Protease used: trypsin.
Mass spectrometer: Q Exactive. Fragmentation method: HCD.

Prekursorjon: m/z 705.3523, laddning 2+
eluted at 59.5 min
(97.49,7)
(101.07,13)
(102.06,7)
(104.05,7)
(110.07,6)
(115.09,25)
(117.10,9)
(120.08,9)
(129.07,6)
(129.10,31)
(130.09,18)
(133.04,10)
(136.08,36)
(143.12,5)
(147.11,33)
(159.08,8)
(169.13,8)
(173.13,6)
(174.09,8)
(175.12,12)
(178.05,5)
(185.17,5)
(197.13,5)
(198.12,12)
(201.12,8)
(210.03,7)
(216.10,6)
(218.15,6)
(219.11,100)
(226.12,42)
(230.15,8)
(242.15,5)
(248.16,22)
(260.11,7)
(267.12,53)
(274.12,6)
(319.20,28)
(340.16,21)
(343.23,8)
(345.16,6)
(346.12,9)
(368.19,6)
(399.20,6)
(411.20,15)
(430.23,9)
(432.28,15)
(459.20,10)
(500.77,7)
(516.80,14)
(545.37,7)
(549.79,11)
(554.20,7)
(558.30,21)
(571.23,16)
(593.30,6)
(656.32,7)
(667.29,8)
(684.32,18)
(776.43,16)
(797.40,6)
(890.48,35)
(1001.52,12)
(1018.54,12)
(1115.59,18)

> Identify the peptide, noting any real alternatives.
- YMPQNAC(cam)IIATK, probability 0.99

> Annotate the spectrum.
{"y1": 147.11, "y2": 248.16, "y3": 319.20, "y4": 432.28, "y5": 545.37, "y7": 776.43, "y8": 890.48, "y9": 1018.54, "y10": 1115.59, "y10++": 558.30, "y1-H2O": 129.10, "y1-NH3": 130.09, "y2-H2O": 230.15, "y9-NH3": 1001.52, "y9-H2O++": 500.77, "y10-NH3++": 549.79, "a2": 267.12, "internal PQN": 340.16, "internal AC(cam)I": 345.16, "internal NAC(cam)": 346.12, "internal PQNA": 411.20, "internal NAC(cam)I": 459.20, "internal PQNAC(cam)": 571.23, "internal PQNAC(cam)I": 684.32, "imm(Q)": 101.07, "imm(M)": 104.05, "imm(C(cam))": 133.04, "imm(Y)": 136.08}

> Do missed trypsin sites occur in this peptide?
No, none.

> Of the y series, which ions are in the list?
y1, y2, y3, y4, y5, y7, y8, y9 and y10.

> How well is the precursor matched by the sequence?
Error +4.1 ppm vs. calculated m/z 705.3494.